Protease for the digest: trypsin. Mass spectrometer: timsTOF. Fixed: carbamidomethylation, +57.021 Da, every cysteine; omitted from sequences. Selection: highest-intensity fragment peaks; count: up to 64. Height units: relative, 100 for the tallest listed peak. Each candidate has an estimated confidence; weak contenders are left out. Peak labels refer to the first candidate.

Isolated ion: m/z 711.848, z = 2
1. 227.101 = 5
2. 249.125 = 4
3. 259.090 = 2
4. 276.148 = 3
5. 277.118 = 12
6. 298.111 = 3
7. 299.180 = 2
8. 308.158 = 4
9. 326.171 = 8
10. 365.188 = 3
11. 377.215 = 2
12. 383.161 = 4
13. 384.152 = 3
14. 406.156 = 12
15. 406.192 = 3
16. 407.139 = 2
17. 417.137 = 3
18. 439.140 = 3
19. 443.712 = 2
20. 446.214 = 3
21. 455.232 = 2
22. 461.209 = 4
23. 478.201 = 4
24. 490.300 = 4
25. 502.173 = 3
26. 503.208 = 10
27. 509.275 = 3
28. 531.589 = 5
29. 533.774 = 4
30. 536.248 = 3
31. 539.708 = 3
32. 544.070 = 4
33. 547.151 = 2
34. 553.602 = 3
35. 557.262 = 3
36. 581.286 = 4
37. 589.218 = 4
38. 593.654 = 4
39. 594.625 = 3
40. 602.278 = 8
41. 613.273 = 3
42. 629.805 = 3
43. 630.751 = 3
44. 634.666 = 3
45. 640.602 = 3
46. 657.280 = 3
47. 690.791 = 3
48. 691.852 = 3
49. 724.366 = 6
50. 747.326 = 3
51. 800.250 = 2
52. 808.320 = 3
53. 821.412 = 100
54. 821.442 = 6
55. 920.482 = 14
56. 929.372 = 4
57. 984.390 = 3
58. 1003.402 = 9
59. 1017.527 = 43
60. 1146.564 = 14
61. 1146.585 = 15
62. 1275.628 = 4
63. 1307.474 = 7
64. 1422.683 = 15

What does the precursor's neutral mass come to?
(m/z − 1.00728) × 2 = 1421.681 Da.

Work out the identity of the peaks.
724.37 [y6+] | 821.41 [y7+] | 920.48 [y8+] | 1017.53 [y9+] | 509.28 [y9++] | 1146.59 [y10+] | 1275.63 [y11+] | 277.12 [b2+] | 406.16 [b3+] | 503.21 [b4+] | 602.28 [b5+] | 629.81 [y11-NH3++] | 249.13 [a2+] | 1422.68 [precursor+] | 227.10 [internal-EP] | 259.09 [internal-EE] | 308.16 [internal-EPV-H2O] | 326.17 [internal-EPV]

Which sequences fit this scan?
FEEPVPLSYEGR, probability 0.99

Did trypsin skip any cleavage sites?
No.